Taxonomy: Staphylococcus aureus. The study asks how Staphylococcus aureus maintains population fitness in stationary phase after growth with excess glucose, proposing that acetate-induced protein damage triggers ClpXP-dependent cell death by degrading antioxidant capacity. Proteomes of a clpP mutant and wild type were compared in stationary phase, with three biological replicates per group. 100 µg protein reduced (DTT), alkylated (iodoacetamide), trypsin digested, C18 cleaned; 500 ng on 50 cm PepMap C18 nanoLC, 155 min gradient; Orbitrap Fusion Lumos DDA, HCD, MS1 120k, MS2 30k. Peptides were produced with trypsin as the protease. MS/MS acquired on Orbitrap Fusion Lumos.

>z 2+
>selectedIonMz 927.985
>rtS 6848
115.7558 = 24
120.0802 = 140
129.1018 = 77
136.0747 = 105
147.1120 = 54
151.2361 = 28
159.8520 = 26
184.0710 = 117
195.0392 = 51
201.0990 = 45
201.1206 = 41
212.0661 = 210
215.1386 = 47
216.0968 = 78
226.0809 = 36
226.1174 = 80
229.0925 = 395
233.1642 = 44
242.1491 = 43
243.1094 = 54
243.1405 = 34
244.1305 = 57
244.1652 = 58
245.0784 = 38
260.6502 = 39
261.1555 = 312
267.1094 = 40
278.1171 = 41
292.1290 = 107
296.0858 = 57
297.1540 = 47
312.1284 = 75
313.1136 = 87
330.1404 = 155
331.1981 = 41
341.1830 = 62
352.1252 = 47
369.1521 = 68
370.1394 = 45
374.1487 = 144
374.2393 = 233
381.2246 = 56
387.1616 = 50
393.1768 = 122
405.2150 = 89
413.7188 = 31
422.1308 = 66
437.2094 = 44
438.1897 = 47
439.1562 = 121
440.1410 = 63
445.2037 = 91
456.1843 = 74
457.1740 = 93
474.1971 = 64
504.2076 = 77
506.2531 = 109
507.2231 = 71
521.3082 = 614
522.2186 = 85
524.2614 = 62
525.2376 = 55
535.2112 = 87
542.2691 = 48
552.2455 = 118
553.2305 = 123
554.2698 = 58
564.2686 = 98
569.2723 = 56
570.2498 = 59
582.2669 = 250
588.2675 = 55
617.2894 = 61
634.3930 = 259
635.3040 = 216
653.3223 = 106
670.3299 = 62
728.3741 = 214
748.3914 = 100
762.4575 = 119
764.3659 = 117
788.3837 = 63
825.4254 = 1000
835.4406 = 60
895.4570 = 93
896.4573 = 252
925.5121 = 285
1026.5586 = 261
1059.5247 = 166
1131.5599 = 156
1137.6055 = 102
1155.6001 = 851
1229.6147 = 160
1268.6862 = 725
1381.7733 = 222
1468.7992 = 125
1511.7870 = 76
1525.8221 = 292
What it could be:
1) NNTGSLIETYQIFLNK (very high, 99%)
Modifications: none
Theoretical neutral mass: 1853.9523 Da
Explained intensity: 52%
Cleavages seen: 14 of 15
From protein: Phosphoribosylaminoimidazole-succinocarboxamide synthase (purC, P65891)
Location: 214-229
Precursor neutral mass: 1853.955 Da
Order taken from the database: none
Peak identities:
120.0802	imm. F
129.1018	y1-H2O
136.0747	imm. Y
147.1120	y1
201.0990	a2
212.0661	b2-NH3
216.0968	int(NT)
229.0925	b2
242.1491	int(QI)
244.1305	y2-NH3
261.1555	y2
292.1290	int(YQ)
312.1284	b3-H2O
313.1136	b3-NH3
330.1404	b3
369.1521	b4-H2O
370.1394	b4-NH3
374.2393	y3
387.1616	b4
393.1768	int(TYQ)
405.2150	int(YQI)
456.1843	b5-H2O
474.1971	b5
521.3082	y4
522.2186	int(ETYQ)
569.2723	b6-H2O
570.2498	b6-NH3
634.3930	y5
762.4575	y6
925.5121	y7
1026.5586	y8
1155.6001	y9
1268.6862	y10
1381.7733	y11
1468.7992	y12
1525.8221	y13